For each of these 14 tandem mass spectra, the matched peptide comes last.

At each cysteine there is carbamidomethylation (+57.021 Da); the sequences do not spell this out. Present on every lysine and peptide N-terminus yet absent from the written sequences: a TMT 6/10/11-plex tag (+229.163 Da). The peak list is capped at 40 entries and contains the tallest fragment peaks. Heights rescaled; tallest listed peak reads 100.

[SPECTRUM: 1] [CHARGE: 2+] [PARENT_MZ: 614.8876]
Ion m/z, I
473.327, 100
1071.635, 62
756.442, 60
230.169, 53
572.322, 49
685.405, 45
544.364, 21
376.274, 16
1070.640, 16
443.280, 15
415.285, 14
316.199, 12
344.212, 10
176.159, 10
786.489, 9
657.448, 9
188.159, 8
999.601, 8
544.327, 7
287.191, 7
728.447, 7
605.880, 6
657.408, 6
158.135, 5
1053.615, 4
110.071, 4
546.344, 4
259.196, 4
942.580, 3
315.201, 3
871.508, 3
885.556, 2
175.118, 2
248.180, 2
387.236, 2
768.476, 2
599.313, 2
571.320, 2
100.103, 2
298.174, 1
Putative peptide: GGVELAPK, 99%
Mods: only the fixed ones
Cleavages seen: 7 of 7
Taxon: Nematostella vectensis
Order not fixed by the main ion series: none
Assigned peaks:
cleaved tag	230.169
a(1)	259.196
b(1)	287.191
b(2)	344.212
y(1)	376.274
a(3)	415.285
b(3)	443.280
y(2)	473.327
a(4)	544.327
y(3)	544.364
b(4)	572.322
p-H2O++	605.880
a(5)	657.408
y(4)	657.448
b(5)	685.405
a(6)	728.447
b(6)	756.442
y(5)-H2O	768.476
y(5)	786.489
y(6)	885.556
y(7)	942.580

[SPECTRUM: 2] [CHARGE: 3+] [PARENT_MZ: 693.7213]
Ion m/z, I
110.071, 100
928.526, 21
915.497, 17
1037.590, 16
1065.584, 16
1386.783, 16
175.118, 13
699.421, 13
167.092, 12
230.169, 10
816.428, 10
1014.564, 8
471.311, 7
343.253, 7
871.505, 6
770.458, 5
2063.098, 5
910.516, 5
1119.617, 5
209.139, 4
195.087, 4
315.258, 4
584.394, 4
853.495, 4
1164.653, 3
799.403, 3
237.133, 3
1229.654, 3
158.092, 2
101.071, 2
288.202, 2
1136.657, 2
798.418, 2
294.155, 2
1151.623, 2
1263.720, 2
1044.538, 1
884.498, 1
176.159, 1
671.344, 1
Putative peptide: IQLDATGHVVQQGNTLR, 99%
Mods: only the fixed ones
Cleavages seen: 12 of 16
Taxon: Nematostella vectensis
Order not fixed by the main ion series: Q11-T15
Assigned peaks:
imm. Q	101.071
imm. H	110.071
y(1)-NH3	158.092
GH-CO internal	167.092
y(1)	175.118
GH internal	195.087
HV-CO internal	209.139
cleaved tag	230.169
HV internal	237.133
y(2)	288.202
GHV internal	294.155
a(1)	315.258
b(1)	343.253
b(2)	471.311
b(3)	584.394
y(6)-NH3	671.344
b(4)	699.421
b(5)	770.458
y(7)-H2O	798.418
y(7)-NH3	799.403
y(7)	816.428
b(6)-H2O	853.495
b(6)	871.505
b(7)-H2O	910.516
y(8)	915.497
b(7)	928.526
y(9)	1014.564
a(8)	1037.590
b(8)	1065.584
a(9)	1136.657
y(10)	1151.623
b(9)	1164.653
b(10)	1263.720

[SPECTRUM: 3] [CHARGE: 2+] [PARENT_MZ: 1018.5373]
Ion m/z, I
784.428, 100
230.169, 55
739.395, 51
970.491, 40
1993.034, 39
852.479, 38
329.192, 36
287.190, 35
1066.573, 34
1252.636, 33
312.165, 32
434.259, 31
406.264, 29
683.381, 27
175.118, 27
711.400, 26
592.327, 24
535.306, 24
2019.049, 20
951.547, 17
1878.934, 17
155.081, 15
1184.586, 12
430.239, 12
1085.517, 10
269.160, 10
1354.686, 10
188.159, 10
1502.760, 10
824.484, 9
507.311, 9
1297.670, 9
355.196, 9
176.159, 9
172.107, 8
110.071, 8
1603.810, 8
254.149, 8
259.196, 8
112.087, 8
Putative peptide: GFTGFIVDADTPGVTPGR, 99%
Mods: only the fixed ones
Cleavages seen: 13 of 17
Taxon: Nematostella vectensis
Order not fixed by the main ion series: A9-D10, P12-V14, P16-G17
Assigned peaks:
imm. R-NH3	112.087
PG internal	155.081
y(1)	175.118
cleaved tag	230.169
PGV internal	254.149
a(1)	259.196
b(1)	287.190
y(3)-NH3	312.165
y(3)	329.192
TPGV internal	355.196
a(2)	406.264
y(4)	430.239
b(2)	434.259
a(3)	507.311
b(3)	535.306
b(4)	592.327
y(7)	683.381
a(5)	711.400
b(5)	739.395
y(8)	784.428
a(6)	824.484
b(6)	852.479
b(7)	951.547
y(10)	970.491
b(8)	1066.573
y(11)	1085.517
y(12)	1184.586
b(10)	1252.636
y(13)	1297.670

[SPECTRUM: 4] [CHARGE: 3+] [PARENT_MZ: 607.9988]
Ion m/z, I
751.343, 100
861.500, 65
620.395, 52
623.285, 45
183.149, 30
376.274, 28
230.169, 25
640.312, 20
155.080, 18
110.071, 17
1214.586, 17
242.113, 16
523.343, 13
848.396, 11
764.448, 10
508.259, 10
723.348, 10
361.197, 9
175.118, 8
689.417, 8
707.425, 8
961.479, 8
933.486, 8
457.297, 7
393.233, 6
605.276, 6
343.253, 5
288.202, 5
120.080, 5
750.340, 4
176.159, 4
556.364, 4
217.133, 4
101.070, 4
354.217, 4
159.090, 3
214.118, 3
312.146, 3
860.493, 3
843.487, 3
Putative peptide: YDDQPIPGSPFK, 99%
Mods: only the fixed ones
Cleavages seen: 11 of 11
Taxon: Nematostella vectensis
Order not fixed by the main ion series: none
Assigned peaks:
imm. Q	101.070
imm. F	120.080
PG internal	155.080
cleaved tag	230.169
PGS internal	242.113
y(4)++	354.217
y(1)	376.274
b(1)	393.233
b(2)	508.259
y(2)	523.343
b(3)-H2O	605.276
y(3)	620.395
b(3)	623.285
y(4)-H2O	689.417
y(4)	707.425
a(4)	723.348
b(4)	751.343
y(5)	764.448
y(6)-H2O	843.487
b(5)	848.396
y(6)	861.500
a(6)	933.486
b(6)	961.479

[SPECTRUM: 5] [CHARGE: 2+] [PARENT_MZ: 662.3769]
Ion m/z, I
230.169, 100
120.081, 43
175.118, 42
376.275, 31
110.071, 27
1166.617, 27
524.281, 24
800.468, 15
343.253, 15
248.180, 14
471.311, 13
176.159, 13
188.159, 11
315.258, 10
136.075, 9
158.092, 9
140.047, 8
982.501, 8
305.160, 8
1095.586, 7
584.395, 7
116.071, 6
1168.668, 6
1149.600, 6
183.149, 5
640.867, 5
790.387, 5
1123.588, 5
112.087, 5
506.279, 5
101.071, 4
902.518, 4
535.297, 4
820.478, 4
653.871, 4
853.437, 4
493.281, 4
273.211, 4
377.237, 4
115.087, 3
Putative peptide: LQLTDTTFR, 99%
Mods: only the fixed ones
Cleavages seen: 5 of 8
Taxon: Nematostella vectensis
Order not fixed by the main ion series: T4-D5, T6-F8
Assigned peaks:
imm. Q	101.071
imm. R-NH3	112.087
imm. F	120.081
y(1)-NH3	158.092
y(1)	175.118
cleaved tag	230.169
y(2)-NH3	305.160
a(1)	315.258
b(1)	343.253
b(2)	471.311
y(4)	524.281
b(3)	584.395
b(5)	800.468
y(7)	853.437

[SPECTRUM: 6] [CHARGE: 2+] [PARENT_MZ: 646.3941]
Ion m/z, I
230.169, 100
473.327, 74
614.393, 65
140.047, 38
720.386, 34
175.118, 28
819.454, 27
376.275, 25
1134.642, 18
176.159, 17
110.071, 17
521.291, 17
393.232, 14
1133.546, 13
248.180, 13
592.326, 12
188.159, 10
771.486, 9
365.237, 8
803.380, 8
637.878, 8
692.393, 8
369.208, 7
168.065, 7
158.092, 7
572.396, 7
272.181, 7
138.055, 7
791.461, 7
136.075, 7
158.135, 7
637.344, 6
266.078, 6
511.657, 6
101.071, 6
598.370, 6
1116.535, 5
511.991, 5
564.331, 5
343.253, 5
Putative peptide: YQAQVPK, 99%
Mods: only the fixed ones
Cleavages seen: 6 of 6
Taxon: Nematostella vectensis
Order not fixed by the main ion series: none
Assigned peaks:
imm. Q	101.071
imm. Y	136.075
cleaved tag	230.169
a(1)	365.237
y(1)	376.275
b(1)	393.232
y(2)	473.327
b(2)	521.291
a(3)	564.331
y(3)	572.396
b(3)	592.326
p-NH3++	637.878
a(4)	692.393
b(4)	720.386
y(5)	771.486
a(5)	791.461
b(5)	819.454

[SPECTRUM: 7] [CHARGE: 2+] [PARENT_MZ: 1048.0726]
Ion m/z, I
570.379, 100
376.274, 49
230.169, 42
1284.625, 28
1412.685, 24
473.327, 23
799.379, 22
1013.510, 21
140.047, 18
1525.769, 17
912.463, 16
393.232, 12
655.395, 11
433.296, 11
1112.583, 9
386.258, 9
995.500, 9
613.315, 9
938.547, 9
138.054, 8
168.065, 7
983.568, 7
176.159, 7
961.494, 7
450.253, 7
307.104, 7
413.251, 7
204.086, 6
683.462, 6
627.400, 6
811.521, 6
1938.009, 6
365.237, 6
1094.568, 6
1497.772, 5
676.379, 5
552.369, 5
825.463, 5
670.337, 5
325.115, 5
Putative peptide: YGYGELTVGDQLPPK, 99%
Mods: only the fixed ones
Cleavages seen: 13 of 14
Taxon: Nematostella vectensis
Order not fixed by the main ion series: G9-D10
Assigned peaks:
cleaved tag	230.169
a(1)	365.237
y(1)	376.274
b(1)	393.232
b(2)	450.253
y(2)	473.327
y(3)-H2O	552.369
y(3)	570.379
b(3)	613.315
b(4)	670.337
y(4)	683.462
b(5)	799.379
y(5)	811.521
b(6)	912.463
y(7)	983.568
b(7)-H2O	995.500
b(7)	1013.510
b(8)-H2O	1094.568
b(8)	1112.583
b(10)	1284.625
b(11)	1412.685
a(12)	1497.772
b(12)	1525.769

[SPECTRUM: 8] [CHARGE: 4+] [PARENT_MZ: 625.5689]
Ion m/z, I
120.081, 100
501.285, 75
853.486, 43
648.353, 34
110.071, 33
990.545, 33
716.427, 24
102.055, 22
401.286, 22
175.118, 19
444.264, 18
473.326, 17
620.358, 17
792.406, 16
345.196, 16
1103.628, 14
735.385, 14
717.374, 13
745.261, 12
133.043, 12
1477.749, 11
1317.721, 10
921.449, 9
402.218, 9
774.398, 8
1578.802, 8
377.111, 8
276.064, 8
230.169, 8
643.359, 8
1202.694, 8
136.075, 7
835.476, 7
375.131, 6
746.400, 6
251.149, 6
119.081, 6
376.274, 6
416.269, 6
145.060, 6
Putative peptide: DVGFSGETCDVLHHSLDLLR, 99%
Mods: only the fixed ones
Cleavages seen: 16 of 19
Taxon: Nematostella vectensis
Order not fixed by the main ion series: S15-D17
Assigned peaks:
imm. E	102.055
imm. H	110.071
imm. F	120.081
imm. C(cam)	133.043
SG internal	145.060
y(1)	175.118
cleaved tag	230.169
LH internal	251.149
CD internal	276.064
b(1)	345.196
CDV internal	375.131
TCD internal	377.111
y(3)	401.286
a(2)	416.269
b(2)	444.264
b(3)	501.285
a(4)	620.358
b(4)	648.353
y(6)	716.427
b(5)-H2O	717.374
b(5)	735.385
b(6)-H2O	774.398
b(6)	792.406
y(7)-H2O	835.476
y(7)	853.486
b(7)	921.449
y(8)	990.545
y(9)	1103.628
y(10)	1202.694
y(11)	1317.721
y(12)	1477.749
y(13)	1578.802

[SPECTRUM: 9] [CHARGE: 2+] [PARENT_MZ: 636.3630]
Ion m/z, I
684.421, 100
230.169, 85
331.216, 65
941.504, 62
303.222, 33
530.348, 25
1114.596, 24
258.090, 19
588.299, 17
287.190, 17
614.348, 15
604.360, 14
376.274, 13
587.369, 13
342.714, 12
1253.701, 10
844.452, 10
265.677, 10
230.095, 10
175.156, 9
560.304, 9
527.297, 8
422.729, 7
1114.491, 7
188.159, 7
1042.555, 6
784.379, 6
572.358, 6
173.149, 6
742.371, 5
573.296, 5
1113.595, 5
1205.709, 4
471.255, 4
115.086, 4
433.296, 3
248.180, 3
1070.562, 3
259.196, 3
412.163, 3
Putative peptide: TPCPGPGK, 99%
Mods: only the fixed ones
Cleavages seen: 7 of 7
Taxon: Nematostella vectensis
Order not fixed by the main ion series: none
Assigned peaks:
PC-CO internal	230.095
cleaved tag	230.169
PC internal	258.090
a(1)	303.222
b(1)	331.216
y(5)++	342.714
y(1)	376.274
PCPG internal	412.163
y(6)++	422.729
y(2)	433.296
y(7)++	471.255
y(3)	530.348
a(3)	560.304
y(4)	587.369
b(3)	588.299
y(5)	684.421
b(5)	742.371
y(6)	844.452
y(7)	941.504

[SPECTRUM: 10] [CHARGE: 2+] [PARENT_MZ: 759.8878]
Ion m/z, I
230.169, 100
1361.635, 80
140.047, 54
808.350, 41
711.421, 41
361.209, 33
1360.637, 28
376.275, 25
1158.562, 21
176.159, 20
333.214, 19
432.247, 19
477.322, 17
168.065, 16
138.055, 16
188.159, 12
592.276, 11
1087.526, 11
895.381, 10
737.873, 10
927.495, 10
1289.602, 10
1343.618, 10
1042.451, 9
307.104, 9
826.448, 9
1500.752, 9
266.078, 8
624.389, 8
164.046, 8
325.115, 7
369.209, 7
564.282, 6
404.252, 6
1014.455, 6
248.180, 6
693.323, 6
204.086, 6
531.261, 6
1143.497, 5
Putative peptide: MACTDSFTK, 99%
Mods: only the fixed ones
Cleavages seen: 8 of 8
Taxon: Nematostella vectensis
Order not fixed by the main ion series: none
Assigned peaks:
cleaved tag	230.169
a(1)	333.214
b(1)	361.209
y(1)	376.275
a(2)	404.252
b(2)	432.247
y(2)	477.322
a(3)	564.282
b(3)	592.276
y(3)	624.389
b(4)	693.323
y(4)	711.421
b(5)	808.350
y(5)	826.448
b(6)	895.381
y(6)	927.495
a(7)	1014.455
b(7)	1042.451
y(7)	1087.526
b(8)	1143.497
y(8)	1158.562

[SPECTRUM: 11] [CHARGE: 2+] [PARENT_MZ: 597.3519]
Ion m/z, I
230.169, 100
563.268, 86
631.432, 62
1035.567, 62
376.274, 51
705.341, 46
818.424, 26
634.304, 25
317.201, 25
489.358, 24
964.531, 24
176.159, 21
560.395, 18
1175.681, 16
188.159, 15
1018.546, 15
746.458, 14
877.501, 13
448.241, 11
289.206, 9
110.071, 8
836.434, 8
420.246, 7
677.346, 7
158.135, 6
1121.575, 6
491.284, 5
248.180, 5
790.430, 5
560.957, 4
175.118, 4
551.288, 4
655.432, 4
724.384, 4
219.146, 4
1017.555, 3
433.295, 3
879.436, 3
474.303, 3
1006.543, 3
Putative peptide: SMDAALK, 99%
Mods: only the fixed ones
Cleavages seen: 6 of 6
Taxon: Nematostella vectensis
Order not fixed by the main ion series: none
Assigned peaks:
cleaved tag	230.169
a(1)	289.206
b(1)	317.201
y(1)	376.274
a(2)	420.246
b(2)	448.241
y(2)	489.358
y(3)	560.395
b(3)	563.268
y(4)	631.432
b(4)	634.304
a(5)	677.346
b(5)	705.341
y(5)	746.458
a(6)	790.430
b(6)	818.424
y(6)	877.501

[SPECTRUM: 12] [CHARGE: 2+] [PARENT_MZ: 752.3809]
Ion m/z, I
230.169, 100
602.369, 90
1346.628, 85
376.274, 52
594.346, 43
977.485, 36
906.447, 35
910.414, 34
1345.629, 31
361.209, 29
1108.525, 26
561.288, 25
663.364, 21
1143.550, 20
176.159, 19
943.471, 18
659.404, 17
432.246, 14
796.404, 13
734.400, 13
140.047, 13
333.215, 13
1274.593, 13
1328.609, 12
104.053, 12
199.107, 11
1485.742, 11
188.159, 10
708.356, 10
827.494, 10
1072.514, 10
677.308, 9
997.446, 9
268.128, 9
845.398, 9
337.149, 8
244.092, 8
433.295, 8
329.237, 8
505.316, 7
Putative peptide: MAEFSDSMK, 99%
Mods: only the fixed ones
Cleavages seen: 7 of 8
Taxon: Nematostella vectensis
Order not fixed by the main ion series: S5-D6
Assigned peaks:
imm. M	104.053
cleaved tag	230.169
a(1)	333.215
b(1)	361.209
y(1)	376.274
b(2)	432.246
b(3)	561.288
y(3)	594.346
b(4)	708.356
y(5)	796.404
b(6)	910.414
y(6)	943.471
b(7)	997.446
y(7)	1072.514
y(8)	1143.550

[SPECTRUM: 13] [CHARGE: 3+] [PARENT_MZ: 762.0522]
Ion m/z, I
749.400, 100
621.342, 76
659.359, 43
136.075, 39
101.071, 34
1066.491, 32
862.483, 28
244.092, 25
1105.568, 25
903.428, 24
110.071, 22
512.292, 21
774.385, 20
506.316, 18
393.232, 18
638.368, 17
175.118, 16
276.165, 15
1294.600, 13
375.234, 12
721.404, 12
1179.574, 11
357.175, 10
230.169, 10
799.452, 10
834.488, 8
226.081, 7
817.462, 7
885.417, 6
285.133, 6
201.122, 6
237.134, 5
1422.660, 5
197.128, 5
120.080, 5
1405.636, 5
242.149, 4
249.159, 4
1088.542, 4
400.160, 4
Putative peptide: YLDQIQDLYEDFHVTR, 99%
Mods: only the fixed ones
Cleavages seen: 15 of 15
Taxon: Nematostella vectensis
Order not fixed by the main ion series: none
Assigned peaks:
imm. Q	101.071
imm. H	110.071
imm. F	120.080
imm. Y	136.075
y(1)	175.118
VT internal	201.122
cleaved tag	230.169
HV internal	237.134
QI internal	242.149
DQ internal	244.092
y(2)	276.165
FH internal	285.133
LDQ internal	357.175
y(3)	375.234
b(1)	393.232
DFH internal	400.160
b(2)	506.316
y(4)	512.292
b(3)	621.342
y(5)	659.359
a(4)	721.404
b(4)	749.400
y(6)	774.385
a(5)	834.488
b(5)	862.483
y(7)-H2O	885.417
y(7)	903.428
y(8)	1066.491
b(7)-NH3	1088.542
b(7)	1105.568
y(9)	1179.574
y(10)	1294.600
y(11)-NH3	1405.636
y(11)	1422.660

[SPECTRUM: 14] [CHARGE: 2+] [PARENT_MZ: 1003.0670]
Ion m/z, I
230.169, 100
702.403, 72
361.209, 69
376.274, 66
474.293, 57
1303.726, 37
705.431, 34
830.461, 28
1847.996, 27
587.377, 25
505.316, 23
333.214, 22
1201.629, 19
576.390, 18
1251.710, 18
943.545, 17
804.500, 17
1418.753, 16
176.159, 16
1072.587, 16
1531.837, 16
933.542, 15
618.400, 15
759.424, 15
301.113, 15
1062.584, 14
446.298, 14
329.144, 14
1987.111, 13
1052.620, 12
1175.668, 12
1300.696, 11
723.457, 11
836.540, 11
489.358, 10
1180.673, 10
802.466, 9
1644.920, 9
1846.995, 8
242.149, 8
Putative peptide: MIIDGALEEVSLEK, 99%
Mods: only the fixed ones
Cleavages seen: 13 of 13
Taxon: Nematostella vectensis
Order not fixed by the main ion series: none
Assigned peaks:
cleaved tag	230.169
GAL internal	242.149
a(1)	333.214
b(1)	361.209
y(1)	376.274
a(2)	446.298
b(2)	474.293
y(2)	505.316
b(3)	587.377
y(3)	618.400
b(4)	702.403
y(4)	705.431
b(5)	759.424
a(6)	802.466
y(5)	804.500
b(6)	830.461
y(6)	933.542
b(7)	943.545
y(7)	1062.584
b(8)	1072.587
y(8)	1175.668
b(9)	1201.629
b(10)	1300.696
y(10)	1303.726
y(11)	1418.753
y(12)	1531.837
y(13)	1644.920

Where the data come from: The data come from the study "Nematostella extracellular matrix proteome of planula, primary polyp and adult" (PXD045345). Sample source (organism): Nematostella vectensis. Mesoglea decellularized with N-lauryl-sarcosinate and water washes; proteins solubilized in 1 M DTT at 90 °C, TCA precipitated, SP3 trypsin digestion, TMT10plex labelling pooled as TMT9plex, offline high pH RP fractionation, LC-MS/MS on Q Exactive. Proteins were subjected to digestion with trypsin. MS/MS acquired on Q Exactive.